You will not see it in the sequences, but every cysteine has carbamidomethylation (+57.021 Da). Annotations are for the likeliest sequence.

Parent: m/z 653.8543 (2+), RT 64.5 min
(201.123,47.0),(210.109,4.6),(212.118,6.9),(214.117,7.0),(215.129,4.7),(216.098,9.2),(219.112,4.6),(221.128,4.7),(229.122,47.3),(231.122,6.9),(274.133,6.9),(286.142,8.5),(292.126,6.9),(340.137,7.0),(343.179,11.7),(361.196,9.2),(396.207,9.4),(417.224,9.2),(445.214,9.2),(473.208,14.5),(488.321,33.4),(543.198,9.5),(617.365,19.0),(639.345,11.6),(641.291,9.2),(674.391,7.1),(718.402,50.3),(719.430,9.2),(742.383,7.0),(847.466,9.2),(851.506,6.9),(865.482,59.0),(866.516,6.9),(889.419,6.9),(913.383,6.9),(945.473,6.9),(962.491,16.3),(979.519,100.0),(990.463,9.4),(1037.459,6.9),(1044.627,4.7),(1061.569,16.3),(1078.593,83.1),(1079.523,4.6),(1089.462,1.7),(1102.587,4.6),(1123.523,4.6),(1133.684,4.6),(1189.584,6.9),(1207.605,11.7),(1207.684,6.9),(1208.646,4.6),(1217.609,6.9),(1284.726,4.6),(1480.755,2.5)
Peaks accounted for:
201.123  a2+
214.117  internal VN
229.122  b2+
488.321  y4+
617.365  y5+
847.466  y7-H2O+
865.482  y7+
962.491  y8-NH3+
979.519  y8+
1061.569  y9-NH3+
1078.593  y9+
Match: VEVNFTESLLR (confidence 99%)
PTMs: none
Molecular formula: C58H95N15O19
Monoisotopic mass: 1305.6929 Da
Precursor mass error: +0.9 ppm
Share of listed intensity explained: 55%
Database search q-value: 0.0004

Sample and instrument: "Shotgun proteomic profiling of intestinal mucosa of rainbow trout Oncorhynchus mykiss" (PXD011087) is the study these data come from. The sample was obtained from Oncorhynchus mykiss. The sample: material: posterior intestinal mucosa; treatment: Yersinia ruckeri biotype 2 (A7959-11) bath exposure; time: 3 days post exposure; extract: FASP tryptic digest. Digestion of the proteins employed trypsin. For these measurements the instrument was TripleTOF 5600.